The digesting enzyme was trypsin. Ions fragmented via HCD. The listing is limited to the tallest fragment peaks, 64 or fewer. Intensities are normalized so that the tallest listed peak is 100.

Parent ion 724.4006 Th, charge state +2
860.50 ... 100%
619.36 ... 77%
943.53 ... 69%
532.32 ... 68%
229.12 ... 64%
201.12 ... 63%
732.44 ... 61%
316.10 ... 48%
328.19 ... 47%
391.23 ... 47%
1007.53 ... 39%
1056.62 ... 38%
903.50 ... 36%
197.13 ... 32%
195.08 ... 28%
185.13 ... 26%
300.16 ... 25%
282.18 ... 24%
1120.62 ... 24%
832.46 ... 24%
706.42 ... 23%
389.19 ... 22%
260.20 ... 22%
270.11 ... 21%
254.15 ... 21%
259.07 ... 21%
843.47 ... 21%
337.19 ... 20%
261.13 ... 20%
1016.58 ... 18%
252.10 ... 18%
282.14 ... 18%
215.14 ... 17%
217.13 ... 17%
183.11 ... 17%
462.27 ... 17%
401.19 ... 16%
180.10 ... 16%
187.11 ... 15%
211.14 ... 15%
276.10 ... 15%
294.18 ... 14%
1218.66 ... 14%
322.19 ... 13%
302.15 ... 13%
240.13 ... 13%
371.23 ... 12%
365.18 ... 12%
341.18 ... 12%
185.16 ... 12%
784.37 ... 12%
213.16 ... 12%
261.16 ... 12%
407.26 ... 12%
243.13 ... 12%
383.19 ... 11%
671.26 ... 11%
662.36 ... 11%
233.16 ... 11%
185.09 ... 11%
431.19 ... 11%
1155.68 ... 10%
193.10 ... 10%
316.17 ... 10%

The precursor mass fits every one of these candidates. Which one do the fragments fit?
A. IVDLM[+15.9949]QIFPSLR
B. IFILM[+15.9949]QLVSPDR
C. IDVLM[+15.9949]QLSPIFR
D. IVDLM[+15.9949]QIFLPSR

Answer: C, IDVLM[+15.9949]QLSPIFR. The b and y ions that match come to 7 for A, 1 for B, 9 for C and 7 for D.

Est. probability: 0.99
Labelled peaks: 860.50 (y7), 619.36 (y5), 943.53 (y8-CH4SO), 532.32 (y4), 229.12 (b2), 201.12 (a2), 732.44 (y6), 328.19 (b3), 1007.53 (y8), 1056.62 (y9-CH4SO), 1120.62 (y9), 389.19 (LM[+15.9949]Q internal), 843.47 (y7-NH3), 322.19 (y2)